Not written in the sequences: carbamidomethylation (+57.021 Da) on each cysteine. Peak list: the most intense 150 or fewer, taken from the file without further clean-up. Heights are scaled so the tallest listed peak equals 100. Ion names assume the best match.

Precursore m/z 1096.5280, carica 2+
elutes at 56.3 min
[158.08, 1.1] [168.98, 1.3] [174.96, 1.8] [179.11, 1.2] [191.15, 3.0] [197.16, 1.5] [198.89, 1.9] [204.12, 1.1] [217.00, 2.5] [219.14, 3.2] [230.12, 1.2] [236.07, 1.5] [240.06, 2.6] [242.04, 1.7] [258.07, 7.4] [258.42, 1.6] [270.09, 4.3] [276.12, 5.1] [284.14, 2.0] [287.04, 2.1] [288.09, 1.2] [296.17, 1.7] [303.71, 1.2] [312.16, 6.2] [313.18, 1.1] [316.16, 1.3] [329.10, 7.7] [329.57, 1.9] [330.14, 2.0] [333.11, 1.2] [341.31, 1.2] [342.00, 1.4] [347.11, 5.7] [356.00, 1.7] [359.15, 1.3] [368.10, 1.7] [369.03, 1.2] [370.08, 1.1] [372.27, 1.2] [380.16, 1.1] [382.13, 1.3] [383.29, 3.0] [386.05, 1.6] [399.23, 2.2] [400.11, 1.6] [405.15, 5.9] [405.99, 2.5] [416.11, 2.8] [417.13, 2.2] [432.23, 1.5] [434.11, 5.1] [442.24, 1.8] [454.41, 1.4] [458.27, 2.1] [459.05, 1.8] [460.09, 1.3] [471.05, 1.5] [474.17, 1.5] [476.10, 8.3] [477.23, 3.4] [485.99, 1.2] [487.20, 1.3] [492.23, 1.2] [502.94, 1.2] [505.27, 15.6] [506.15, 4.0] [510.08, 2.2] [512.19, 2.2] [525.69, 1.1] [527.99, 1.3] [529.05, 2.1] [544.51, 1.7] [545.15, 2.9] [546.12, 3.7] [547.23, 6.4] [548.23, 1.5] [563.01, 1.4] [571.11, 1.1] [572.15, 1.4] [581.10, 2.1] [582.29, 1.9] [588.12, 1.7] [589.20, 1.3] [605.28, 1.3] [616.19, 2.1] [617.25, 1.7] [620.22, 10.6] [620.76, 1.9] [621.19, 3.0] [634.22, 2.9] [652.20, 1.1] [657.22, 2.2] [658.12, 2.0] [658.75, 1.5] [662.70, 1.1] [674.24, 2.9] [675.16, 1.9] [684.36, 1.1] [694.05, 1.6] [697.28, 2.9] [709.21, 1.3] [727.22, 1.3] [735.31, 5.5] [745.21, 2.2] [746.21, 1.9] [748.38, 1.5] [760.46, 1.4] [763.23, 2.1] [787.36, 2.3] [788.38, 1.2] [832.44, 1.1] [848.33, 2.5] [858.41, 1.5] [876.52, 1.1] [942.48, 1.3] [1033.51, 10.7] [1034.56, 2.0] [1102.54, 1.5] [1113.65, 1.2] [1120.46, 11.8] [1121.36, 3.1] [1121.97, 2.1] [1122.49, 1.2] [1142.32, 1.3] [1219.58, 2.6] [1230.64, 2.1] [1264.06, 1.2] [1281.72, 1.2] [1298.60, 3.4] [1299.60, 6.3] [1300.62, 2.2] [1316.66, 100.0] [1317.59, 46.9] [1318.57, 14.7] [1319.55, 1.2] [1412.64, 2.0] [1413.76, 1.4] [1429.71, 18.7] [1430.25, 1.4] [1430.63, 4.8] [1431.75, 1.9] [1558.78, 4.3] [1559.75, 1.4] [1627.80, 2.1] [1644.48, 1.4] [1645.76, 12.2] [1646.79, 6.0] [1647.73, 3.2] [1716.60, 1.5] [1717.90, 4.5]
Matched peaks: 434.11 is y4, 505.27 is y5, 620.22 is y6, 1033.51 is y10, 1120.46 is y11, 1219.58 is y12, 1316.66 is y13, 1429.71 is y14, 1558.78 is y15, 1645.76 is y16, 219.14 is b2, 347.11 is b3, 476.10 is b4, 547.23 is b5, 634.22 is b6, 763.23 is b7, 416.11 is y4-18, 1298.60 is y13-18, 1299.60 is y13-17, 1627.80 is y16-18, 329.10 is b3-18, 458.27 is b4-18, 616.19 is b6-18, 745.21 is b7-18, 191.15 is a2, 477.23 is b4 iso1, 506.15 is y5 iso1, 548.23 is b5 iso1, 1034.56 is y10 iso1, 1121.36 is y11 iso1, 1300.62 is y13-17 iso1, 1317.59 is y13 iso1, 1559.75 is y15 iso1, 1646.79 is y16 iso1
Peptide call: AFQEASELPVSGQLDDATSAR
Confidence: high
Modified residues: none | Calculated mass: 2191.0393 Da | Precursor error: +1.0 ppm | Order not shown by the fragments: A1-F2, G12-D15, T18-R21

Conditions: Protein cleavage by trypsin. For these spectra the fragmentation method was HCD. Expect fragment mass errors of up to 0.5 m/z.